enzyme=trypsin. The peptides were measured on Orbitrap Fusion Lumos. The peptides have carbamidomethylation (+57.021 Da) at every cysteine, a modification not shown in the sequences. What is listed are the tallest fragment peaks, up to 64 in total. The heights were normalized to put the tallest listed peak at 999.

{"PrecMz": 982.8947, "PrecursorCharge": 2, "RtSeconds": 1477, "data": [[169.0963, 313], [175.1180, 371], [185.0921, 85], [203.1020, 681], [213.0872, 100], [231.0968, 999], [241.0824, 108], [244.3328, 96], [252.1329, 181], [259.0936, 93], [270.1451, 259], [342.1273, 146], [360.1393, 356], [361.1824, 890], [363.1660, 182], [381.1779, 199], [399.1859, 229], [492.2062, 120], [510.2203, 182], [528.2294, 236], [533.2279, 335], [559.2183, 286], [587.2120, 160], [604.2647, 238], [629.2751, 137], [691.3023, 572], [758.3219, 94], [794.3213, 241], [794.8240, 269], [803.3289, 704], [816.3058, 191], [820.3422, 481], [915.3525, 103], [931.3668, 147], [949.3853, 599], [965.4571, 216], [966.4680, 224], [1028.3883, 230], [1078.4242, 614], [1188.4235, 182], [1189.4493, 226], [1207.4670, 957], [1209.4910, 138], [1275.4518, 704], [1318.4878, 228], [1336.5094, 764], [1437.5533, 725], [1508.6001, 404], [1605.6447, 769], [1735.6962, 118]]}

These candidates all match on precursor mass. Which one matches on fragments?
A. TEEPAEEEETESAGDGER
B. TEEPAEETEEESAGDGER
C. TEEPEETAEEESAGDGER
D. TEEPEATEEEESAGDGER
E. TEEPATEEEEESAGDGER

Best fit: E
b and y ion matches: 14 for A, 15 for B, 13 for C, 15 for D and 19 for E.

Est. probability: 99%
Peak identities:
int PA: 169.0963
y1: 175.1180
a2: 203.1020
b2-H2O: 213.0872
b2: 231.0968
int EE-H2O: 241.0824
int PAT-H2O: 252.1329
int EE: 259.0936
int PAT: 270.1451
b3-H2O: 342.1273
b3: 360.1393
y3: 361.1824
int EPAT: 399.1859
b5-H2O: 510.2203
b5: 528.2294
y5: 533.2279
y6: 604.2647
b6: 629.2751
y7: 691.3023
b7: 758.3219
y15-H2O^2: 794.3213
y15-NH3^2: 794.8240
y15^2: 803.3289
y8: 820.3422
y9-H2O: 931.3668
y9: 949.3853
y10: 1078.4242
y11-H2O: 1189.4493
y11: 1207.4670
y12-H2O: 1318.4878
y12: 1336.5094
y13: 1437.5533
y14: 1508.6001
y15: 1605.6447